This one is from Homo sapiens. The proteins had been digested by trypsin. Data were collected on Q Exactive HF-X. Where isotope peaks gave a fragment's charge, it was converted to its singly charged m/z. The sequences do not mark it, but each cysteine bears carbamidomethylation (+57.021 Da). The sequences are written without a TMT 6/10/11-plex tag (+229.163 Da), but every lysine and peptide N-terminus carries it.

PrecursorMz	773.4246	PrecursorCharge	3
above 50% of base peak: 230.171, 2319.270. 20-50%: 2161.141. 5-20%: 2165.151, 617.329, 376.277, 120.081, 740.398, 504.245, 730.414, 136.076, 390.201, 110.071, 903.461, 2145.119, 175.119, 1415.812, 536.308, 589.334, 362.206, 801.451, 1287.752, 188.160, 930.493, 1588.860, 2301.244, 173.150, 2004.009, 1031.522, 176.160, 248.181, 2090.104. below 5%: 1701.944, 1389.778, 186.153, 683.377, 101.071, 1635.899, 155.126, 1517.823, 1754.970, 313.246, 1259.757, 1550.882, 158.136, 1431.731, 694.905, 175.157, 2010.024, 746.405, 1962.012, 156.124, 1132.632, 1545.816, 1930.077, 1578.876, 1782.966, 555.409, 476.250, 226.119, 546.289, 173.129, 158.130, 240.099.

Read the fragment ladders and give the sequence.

The 3+ precursor ion, m/z 773.4246, has neutral mass 2317.252 Da.

The y series goes from the C-terminus, and its starting value is water plus a proton (19.018):
y1 376.277: +357.259 = K(+229.16)
y2 536.308: +160.031 = C(+57.02)
y3 683.377: +147.069 = F
y4 740.398: +57.021 = G
y5 903.461: +163.063 = Y
y6 1031.522: +128.061 = Q
y8 1517.823: +486.301 = a gap that could be E + K(+229.16)
y9 1588.860: +71.037 = A
y10 1701.944: +113.084 = L/I
Mass difference, last y ion to MH+: 616.32 = an unresolved gap

b ladder from the N-terminus, baseline proton = 1.007:
b1 390.201: +389.194 = C(+57.02) with the terminal +229.16
b2 504.245: +114.044 = N
b3 617.329: +113.084 = L/I
b4 730.414: +113.085 = L/I
b5 801.451: +71.037 = A
b6 930.493: +129.042 = E
b7 1287.752: +357.259 = K(+229.16)
b8 1415.812: +128.060 = Q
b9 1578.876: +163.064 = Y
b10 1635.899: +57.023 = G
b11 1782.966: +147.067 = F
The whole peptide (MH+ - H2O) lies 517.28 above the last b ion, matching a gap that could be C(+57.02) + K(+229.16)

The peptide that matches is CNLLAEKQYGFCK, with a calculated mass of 2317.253 Da. Telling L from I takes more than these masses.

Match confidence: very high
Ions assigned:
ion	m/z
y1	376.277
y2	536.308
y3	683.377
y4	740.398
y5	903.461
y6	1031.522
y8	1517.823
y9	1588.860
y10	1701.944
b1	390.201
b2	504.245
b3	617.329
b4	730.414
b5	801.451
b6	930.493
b7	1287.752
b8	1415.812
b9	1578.876
b10	1635.899
b11	1782.966
a1	362.206
a2	476.250
a3	589.334
a7	1259.757
a9	1550.882
a11	1754.970
Imm-Q	101.071
Imm-F	120.081
Imm-Y	136.076
cleaved tag	230.171